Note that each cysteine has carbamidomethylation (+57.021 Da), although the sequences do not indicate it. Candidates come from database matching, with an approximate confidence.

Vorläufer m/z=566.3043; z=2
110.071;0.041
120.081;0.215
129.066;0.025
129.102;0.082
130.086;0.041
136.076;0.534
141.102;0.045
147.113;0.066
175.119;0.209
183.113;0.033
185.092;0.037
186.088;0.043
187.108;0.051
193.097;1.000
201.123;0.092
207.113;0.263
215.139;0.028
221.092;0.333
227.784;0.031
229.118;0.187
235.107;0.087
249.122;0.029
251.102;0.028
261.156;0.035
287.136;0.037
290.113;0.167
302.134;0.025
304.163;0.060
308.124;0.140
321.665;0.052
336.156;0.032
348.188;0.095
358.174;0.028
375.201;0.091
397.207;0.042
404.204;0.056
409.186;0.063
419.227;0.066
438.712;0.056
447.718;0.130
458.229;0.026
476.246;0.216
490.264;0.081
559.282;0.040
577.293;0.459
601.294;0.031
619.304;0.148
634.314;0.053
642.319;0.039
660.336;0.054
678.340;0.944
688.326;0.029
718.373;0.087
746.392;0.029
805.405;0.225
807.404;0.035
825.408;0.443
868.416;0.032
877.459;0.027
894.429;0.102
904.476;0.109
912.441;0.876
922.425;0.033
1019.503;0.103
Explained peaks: y1-H2O = 129.10, y1 = 147.11, b2 = 186.09, y1-NH3 = 130.09, y7 = 746.39
First choice: GQSLNAVDISK
Assignment confidence: 55%
Could also be: ARRLMEAER, probability 5%
Another precursor seems to contribute: GYSFTTTAER [z=2] - y1 = 175.12, b2 = 221.09, y2 = 304.16, b3 = 308.12, y3 = 375.20, y4 = 476.25, y5 = 577.29, y6 = 678.34, y7 = 825.41, y8 = 912.44

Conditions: The sample analysed here came from Mus musculus. Enzymatic digestion was performed using trypsin. Fragment spectra were generated by HCD and measured on Orbitrap Exploris 480.